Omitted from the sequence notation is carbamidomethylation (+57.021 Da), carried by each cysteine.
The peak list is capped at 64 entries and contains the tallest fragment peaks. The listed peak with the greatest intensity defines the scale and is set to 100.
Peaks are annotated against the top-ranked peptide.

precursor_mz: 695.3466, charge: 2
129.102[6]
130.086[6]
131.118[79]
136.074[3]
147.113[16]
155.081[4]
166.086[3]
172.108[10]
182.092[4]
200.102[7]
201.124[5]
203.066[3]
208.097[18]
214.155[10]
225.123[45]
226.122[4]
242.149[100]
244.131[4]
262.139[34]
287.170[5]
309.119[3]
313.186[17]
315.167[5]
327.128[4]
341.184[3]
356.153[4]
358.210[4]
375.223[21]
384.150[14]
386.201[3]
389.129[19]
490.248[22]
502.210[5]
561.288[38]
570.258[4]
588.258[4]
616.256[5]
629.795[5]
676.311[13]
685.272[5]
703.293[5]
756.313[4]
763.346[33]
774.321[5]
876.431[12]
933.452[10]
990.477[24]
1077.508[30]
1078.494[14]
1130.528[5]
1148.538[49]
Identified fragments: 147.113 -> y1; 262.139 -> y2; 375.223 -> y3; 490.248 -> y4; 561.288 -> y5; 676.311 -> y6; 763.346 -> y7; 876.431 -> y8; 933.452 -> y9; 990.477 -> y10; 1077.508 -> y11; 1148.538 -> y12; 242.149 -> b2; 313.186 -> b3; 129.102 -> y1-H2O; 130.086 -> y1-NH3; 244.131 -> y2-H2O; 1130.528 -> y12-H2O; 629.795 -> y13-H2O++; 225.123 -> b2-NH3; 214.155 -> a2; 172.108 -> int. QA-CO; 200.102 -> int. QA; 201.124 -> int. LS; 203.066 -> int. SD; 315.167 -> int. SGGL; 389.129 -> int. SDAD
Ranking:
- IQASGGLSDADIDK (99%)
Modified residues: none | Precursor error: +0.2 ppm | Protein match: Chaperone protein DnaK (dnaK, A0A1I7NT71) | Residues: 497-510 | Precursor neutral mass: 1388.679 Da | Stretches of unproven order: I1-Q2

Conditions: The sample was sourced from Hyphomicrobium sp. MC8b. Sample details: strain: MC8b; material: cells; medium: mineral minimal medium; time: exponential phase; genome: PRJEB40967. Proteins were subjected to digestion with trypsin. Note that the instrument was Q Exactive HF.